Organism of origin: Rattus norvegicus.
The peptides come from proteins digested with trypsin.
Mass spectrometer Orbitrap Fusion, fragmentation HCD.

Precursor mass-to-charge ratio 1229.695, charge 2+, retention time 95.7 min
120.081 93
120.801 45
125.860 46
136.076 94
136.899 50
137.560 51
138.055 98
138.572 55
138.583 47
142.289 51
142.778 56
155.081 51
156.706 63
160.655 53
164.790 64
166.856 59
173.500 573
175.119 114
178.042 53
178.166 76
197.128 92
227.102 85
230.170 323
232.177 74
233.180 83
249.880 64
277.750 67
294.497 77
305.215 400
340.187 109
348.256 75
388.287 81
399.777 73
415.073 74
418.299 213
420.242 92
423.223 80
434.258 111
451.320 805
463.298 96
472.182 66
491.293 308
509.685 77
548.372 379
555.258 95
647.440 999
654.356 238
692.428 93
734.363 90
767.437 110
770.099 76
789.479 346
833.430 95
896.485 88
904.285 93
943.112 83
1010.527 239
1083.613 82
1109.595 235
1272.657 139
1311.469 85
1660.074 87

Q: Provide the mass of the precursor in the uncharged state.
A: A neutral mass of 2457.375 Da follows from (m/z − 1.00728) × 2.

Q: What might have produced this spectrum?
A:
1) (+304.21)-WYLENVYPELTVPVK(+304.21) (0.98)

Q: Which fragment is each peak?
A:
647.440 y3
451.320 y1
305.215 tag ion
491.293 b1
1010.527 b5
654.356 b2
1109.595 b6
1272.657 b7
767.437 b3
340.187 internal PEL
463.298 a1
136.076 imm(Y)
896.485 b4